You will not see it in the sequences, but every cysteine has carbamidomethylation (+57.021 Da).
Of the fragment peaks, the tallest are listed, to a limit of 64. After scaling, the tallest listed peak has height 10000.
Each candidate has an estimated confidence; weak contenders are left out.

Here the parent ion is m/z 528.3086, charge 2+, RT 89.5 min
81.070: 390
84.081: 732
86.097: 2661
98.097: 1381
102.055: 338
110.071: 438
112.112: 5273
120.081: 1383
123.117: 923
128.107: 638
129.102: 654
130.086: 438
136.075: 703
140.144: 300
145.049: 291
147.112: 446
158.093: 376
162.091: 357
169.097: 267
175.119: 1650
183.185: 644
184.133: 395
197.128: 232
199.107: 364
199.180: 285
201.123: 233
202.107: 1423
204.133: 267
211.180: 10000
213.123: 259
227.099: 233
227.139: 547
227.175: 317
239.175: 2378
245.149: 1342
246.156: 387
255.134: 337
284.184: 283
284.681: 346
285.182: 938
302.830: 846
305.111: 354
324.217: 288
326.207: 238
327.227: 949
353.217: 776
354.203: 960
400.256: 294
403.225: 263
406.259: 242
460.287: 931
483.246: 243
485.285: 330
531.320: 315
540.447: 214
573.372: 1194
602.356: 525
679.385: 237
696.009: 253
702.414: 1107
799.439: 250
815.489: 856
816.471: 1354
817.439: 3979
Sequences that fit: {"[Delta:H(2)C(2)]-VLDELTLAR": 0.75, "anything else": 0.25}
Annotated peaks:
81.070: 390 n/a
84.081: 732 n/a
86.097: 2661 immonium L/I
98.097: 1381 a1
102.055: 338 immonium E
110.071: 438 n/a
112.112: 5273 n/a
120.081: 1383 n/a
123.117: 923 n/a
128.107: 638 n/a
129.102: 654 n/a
130.086: 438 n/a
136.075: 703 n/a
140.144: 300 n/a
145.049: 291 n/a
147.112: 446 n/a
158.093: 376 y1-NH3
162.091: 357 n/a
169.097: 267 n/a
175.119: 1650 y1
183.185: 644 n/a
184.133: 395 n/a
197.128: 232 n/a
199.107: 364 n/a
199.180: 285 n/a
201.123: 233 n/a
202.107: 1423 n/a
204.133: 267 n/a
211.180: 10000 a2
213.123: 259 n/a
227.099: 233 n/a
227.139: 547 n/a
227.175: 317 n/a
239.175: 2378 b2
245.149: 1342 n/a
246.156: 387 y2
255.134: 337 n/a
284.184: 283 n/a
284.681: 346 n/a
285.182: 938 n/a
302.830: 846 n/a
305.111: 354 n/a
324.217: 288 n/a
326.207: 238 a3
327.227: 949 n/a
353.217: 776 n/a
354.203: 960 b3
400.256: 294 n/a
403.225: 263 n/a
406.259: 242 n/a
460.287: 931 y4
483.246: 243 b4
485.285: 330 n/a
531.320: 315 n/a
540.447: 214 n/a
573.372: 1194 y5
602.356: 525 n/a
679.385: 237 n/a
696.009: 253 n/a
702.414: 1107 y6
799.439: 250 n/a
815.489: 856 n/a
816.471: 1354 n/a
817.439: 3979 y7

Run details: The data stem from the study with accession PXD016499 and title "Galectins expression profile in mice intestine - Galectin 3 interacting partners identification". Species of origin: Mus musculus. Proteolysis: trypsin. Ion dissociation was performed by HCD.